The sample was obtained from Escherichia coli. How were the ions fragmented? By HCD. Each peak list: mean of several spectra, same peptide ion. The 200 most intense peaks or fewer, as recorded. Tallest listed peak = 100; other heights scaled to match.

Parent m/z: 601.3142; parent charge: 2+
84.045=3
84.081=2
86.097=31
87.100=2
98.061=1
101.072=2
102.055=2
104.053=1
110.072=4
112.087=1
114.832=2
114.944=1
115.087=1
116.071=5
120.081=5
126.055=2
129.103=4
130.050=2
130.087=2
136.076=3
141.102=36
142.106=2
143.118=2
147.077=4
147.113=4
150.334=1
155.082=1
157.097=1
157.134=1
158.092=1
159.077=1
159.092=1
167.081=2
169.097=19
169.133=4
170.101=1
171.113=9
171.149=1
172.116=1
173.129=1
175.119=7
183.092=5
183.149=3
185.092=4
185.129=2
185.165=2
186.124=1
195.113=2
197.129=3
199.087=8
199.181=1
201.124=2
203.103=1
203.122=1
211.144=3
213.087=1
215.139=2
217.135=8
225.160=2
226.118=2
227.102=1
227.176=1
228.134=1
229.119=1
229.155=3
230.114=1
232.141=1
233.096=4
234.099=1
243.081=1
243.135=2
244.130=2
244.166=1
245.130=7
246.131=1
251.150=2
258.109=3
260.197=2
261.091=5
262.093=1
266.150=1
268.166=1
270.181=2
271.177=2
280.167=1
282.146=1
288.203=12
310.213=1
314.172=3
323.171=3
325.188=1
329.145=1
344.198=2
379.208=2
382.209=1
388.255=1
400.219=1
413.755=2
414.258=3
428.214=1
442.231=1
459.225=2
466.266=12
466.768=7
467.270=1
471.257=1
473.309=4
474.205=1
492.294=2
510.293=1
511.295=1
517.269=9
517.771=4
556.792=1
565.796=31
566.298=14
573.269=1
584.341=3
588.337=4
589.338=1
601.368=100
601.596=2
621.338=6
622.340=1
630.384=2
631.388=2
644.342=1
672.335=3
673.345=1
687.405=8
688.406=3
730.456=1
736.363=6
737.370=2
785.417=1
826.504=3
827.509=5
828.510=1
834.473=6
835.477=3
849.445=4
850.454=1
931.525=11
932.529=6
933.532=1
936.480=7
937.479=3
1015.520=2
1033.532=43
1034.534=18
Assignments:
* 175.119 = y1
* 232.141 = y2
* 379.208 = y3
* 492.294 = y4
* 621.338 = y5
* 736.363 = y6
* 849.445 = y7
* 936.480 = y8
* 1033.532 = y9
* 517.269 = y9^2+
* 565.796 = y10^2+
* 169.097 = b2
* 266.150 = b3
* 466.266 = b5
* 158.092 = y1-17
* 1015.520 = y9-18
* 556.792 = y10-18^2+
* 141.102 = a2
* 157.097 = int PS-28
* 167.081 = int PS-18
* 173.129 = int SL-28
* 185.092 = int PS
* 195.113 = int PP
* 201.124 = int SL
* 215.139 = int EL-28
* 229.119 = int LD
* 243.135 = int EL
* 282.146 = int PPS
* 84.045 = Imm-E-18
* 86.097 = Imm-L/I
* 102.055 = Imm-E
* 112.087 = Imm-R-17
* 120.081 = Imm-F
* 87.100 = Imm-L/I 13C
* 142.106 = a2 13C
* 170.101 = b2 13C
* 467.270 = b5 13C
* 517.771 = y9^2+ 13C
* 566.298 = y10^2+ 13C
* 622.340 = y5 13C
* 737.370 = y6 13C
* 850.454 = y7 13C
* 937.479 = y8 13C
* 1034.534 = y9 13C
Suggested sequence: APPSLDELFGR
Confidence: secure, 99%
Not ruled out: none
Modified residues: none | Intensity explained: 45% | Order not fixed by the main ion series: none